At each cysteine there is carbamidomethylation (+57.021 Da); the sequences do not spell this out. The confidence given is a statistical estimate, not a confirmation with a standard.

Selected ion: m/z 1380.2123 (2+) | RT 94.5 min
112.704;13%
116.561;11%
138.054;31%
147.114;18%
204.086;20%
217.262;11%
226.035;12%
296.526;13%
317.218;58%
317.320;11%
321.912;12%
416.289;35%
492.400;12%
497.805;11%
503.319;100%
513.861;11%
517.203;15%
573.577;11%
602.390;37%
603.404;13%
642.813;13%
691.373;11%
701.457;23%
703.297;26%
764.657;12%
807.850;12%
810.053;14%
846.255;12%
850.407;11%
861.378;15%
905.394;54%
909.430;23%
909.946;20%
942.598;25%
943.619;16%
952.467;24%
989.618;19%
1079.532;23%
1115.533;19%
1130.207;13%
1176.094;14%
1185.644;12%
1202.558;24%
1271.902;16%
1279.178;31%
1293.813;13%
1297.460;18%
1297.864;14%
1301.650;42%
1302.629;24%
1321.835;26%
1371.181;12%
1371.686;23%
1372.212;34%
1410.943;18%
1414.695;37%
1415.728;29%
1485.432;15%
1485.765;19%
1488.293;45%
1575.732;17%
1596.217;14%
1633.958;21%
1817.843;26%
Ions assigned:
y(1) +K: 147.114
y(3) +GI: 317.218
y(4) +V: 416.289
y(5) +S: 503.319
y(6) +V: 602.390
y(7) +V: 701.457
y(9) +IQ: 942.598
y(24)++: 1279.178
b(6): 703.297
b(8) +TT: 905.394
b(10) +PL: 1115.533
b(11) +S: 1202.558
b(12) +V: 1301.650
b(13) +L: 1414.695
b(17): 1817.843
b(17)++: 909.430
b(20)++ +IQV: 1079.532
prec-NH3++: 1371.686
Proposed peptides: {"SDTQRDTTPLSVLCGADIQVVSVGIK": "99%"}
Matched intensity: 45%
Bonds covered: 14 of 25
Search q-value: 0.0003
From protein: Collagen alpha-1(VI) chain (Col6a1, Q04857)
Protein positions: 731-756
Taxon: Mus musculus
Precursor neutral mass: 2758.410 Da
Order not fixed by the main ion series: S1-D2, T3-D6, P9-L10, C14-D17, I18-Q19, G24-I25

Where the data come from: Sample species: Mus musculus. The study compares the protein composition of extracellular matrices deposited in vitro by neonatal mouse dermal fibroblasts from wild-type, Spag17 heterozygous and Spag17 knockout mice. Cell-derived matrices were decellularized and analysed by label-free LC-MS/MS proteomics. Conditions of this sample: material: extracellular matrix deposited by neonatal dermal fibroblasts; genotype: wild type; extract: decellularized matrix, urea solubilized, deglycosylated, Lys-C/trypsin digest. enzyme=trypsin. Tandem mass spectra were obtained on LTQ Orbitrap Velos.